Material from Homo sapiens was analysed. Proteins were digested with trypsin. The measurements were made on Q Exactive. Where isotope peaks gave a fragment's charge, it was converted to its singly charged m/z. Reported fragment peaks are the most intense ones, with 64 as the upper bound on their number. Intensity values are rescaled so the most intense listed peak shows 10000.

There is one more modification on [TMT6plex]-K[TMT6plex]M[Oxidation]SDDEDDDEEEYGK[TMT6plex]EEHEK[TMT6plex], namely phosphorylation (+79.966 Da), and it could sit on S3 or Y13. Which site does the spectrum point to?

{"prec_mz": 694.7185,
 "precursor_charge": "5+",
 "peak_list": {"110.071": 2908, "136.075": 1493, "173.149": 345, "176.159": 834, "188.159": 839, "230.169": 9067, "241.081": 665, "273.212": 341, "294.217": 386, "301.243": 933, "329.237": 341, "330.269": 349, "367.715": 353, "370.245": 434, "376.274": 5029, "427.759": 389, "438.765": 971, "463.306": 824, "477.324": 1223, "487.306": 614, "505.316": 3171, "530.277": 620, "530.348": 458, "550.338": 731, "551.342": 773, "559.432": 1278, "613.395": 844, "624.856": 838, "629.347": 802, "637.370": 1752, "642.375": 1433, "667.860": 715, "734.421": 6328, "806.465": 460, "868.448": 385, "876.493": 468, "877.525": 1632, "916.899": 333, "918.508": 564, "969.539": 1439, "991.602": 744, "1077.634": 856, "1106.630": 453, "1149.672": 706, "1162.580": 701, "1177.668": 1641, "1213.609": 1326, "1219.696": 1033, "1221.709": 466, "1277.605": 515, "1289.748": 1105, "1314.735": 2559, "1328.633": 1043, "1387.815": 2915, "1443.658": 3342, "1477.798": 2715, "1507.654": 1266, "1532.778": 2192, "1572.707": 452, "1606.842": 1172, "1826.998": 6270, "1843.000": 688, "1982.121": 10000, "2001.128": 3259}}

The ions y10 2+ at 868.448, y8 at 1477.798 and y9 at 1606.842 fit S3 and not Y13. The residue carrying it is S3: [TMT6plex]-K[TMT6plex]M[Oxidation]S[Phospho]DDEDDDEEEYGK[TMT6plex]EEHEK[TMT6plex].

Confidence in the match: 0.99
Fragment ions:
| m/z | ion |
|---|---|
| 110.07 | immonium H |
| 136.08 | immonium Y |
| 230.17 | tag ion |
| 294.22 | b1 2+ |
| 376.27 | y1 |
| 487.31 | y2-H2O |
| 505.32 | y2 |
| 559.43 | a1 |
| 642.38 | y3 |
| 868.45 | y10 2+ |
| 918.51 | b4-H3PO4 |
| 1162.58 | b6-H3PO4 |
| 1277.61 | b7-H3PO4 |
| 1314.74 | y7 |
| 1477.80 | y8 |
| 1507.65 | b9-H3PO4 |
| 1606.84 | y9 |